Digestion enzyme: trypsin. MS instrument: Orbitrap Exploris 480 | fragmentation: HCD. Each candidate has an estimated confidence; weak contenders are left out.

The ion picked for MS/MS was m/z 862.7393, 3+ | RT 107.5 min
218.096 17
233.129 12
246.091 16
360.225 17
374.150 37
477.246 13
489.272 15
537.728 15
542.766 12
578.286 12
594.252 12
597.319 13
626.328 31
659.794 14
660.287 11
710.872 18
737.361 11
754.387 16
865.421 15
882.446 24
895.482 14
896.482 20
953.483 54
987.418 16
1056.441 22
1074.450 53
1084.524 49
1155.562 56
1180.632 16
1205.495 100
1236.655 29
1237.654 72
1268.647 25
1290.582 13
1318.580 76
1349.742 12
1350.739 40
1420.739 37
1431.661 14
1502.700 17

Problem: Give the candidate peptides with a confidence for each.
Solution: (+42.01)-ANDPERFDSMLLAMAQQHEGGVK 99%

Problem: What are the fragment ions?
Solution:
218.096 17 ?
233.129 12 ?
246.091 16 ?
360.225 17 y4
374.150 37 ?
477.246 13 y9++
489.272 15 y5
537.728 15 b9++
542.766 12 y10++
578.286 12 y11++
594.252 12 ?
597.319 13 ?
626.328 31 y6
659.794 14 b11++
660.287 11 ?
710.872 18 ?
737.361 11 y7-NH3
754.387 16 y7
865.421 15 y8-NH3
882.446 24 y8
895.482 14 ?
896.482 20 ?
953.483 54 y9
987.418 16 b8
1056.441 22 b9-H2O
1074.450 53 b9
1084.524 49 y10
1155.562 56 y11
1180.632 16 ?
1205.495 100 b10
1236.655 29 ?
1237.654 72 ?
1268.647 25 y12
1290.582 13 a11
1318.580 76 b11
1349.742 12 ?
1350.739 40 ?
1420.739 37 ?
1431.661 14 b12
1502.700 17 b13
Likely also present: NMQLGGNINAIQFFR (2+), giving 246.091 b2, 374.150 b3, 597.319 y4, 895.482 y7, 1236.655 y11, 1349.742 y12